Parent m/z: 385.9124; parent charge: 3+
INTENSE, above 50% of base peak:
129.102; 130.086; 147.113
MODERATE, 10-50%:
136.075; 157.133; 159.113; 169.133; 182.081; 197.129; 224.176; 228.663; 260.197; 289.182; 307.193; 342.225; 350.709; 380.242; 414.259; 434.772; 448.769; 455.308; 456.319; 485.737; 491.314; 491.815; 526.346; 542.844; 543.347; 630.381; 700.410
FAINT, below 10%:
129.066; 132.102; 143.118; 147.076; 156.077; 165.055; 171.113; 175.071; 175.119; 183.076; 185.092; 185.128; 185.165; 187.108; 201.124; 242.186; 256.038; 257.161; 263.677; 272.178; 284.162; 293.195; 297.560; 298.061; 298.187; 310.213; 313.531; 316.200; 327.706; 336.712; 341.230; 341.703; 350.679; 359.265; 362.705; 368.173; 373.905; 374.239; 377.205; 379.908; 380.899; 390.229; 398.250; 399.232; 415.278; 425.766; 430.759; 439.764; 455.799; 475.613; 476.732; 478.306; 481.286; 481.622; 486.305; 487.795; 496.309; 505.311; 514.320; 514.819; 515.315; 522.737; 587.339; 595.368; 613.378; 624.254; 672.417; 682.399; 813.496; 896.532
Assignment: ALRGKSSPVLK, 99%
Elemental formula: C51H94N16O14
Precursor mass error: +1.6 ppm
Explained intensity: 62%
Bonds covered: 10 of 10
Protein: Zinc finger CCCH domain-containing protein 3 (ZC3H3, Q8IXZ2)
Residues: 481-491
Species: Homo sapiens
Peak annotations: y1-H2O = 129.102; y1-NH3 = 130.086; SS-CO internal = 147.076; y1 = 147.113; a2 = 157.133; PV-CO internal = 169.133; SS internal = 175.071; SP internal = 185.092; b2 = 185.128; PV internal = 197.129; y4 2+ = 228.663; y2-H2O = 242.186; y2 = 260.197; b5 2+ = 263.677; y5 2+ = 272.178; SPV internal = 284.162; b6-H2O 2+ = 298.187; b6 2+ = 307.193; PVL internal = 310.213; b3 = 341.230; b7-H2O 2+ = 341.703; RGK internal = 342.225; b7 2+ = 350.709; y3 = 359.265; parent-H2O 3+ = 379.908; parent-H2O 3+ isotope = 380.242; b8-H2O 2+ = 390.229; b4 = 398.250; b8 2+ = 399.232; b9-H2O 2+ = 439.764; b9 2+ = 448.769; LRGK internal = 455.308; y4 = 456.319; y9 2+ = 486.305; b10-H2O 2+ = 496.309; b10 2+ = 505.311; b5 = 526.346; y10 2+ = 542.844; y5 = 543.347; b6-H2O = 595.368; b6 = 613.378; y6 = 630.381; a7 = 672.417; b7-H2O = 682.399; b7 = 700.410; b9 = 896.532

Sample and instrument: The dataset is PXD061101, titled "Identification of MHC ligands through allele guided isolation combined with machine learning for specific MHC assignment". Source species: Homo sapiens. No protease was used to prepare these peptides. The fragmentation method was HCD, and the measurements were made on Q Exactive.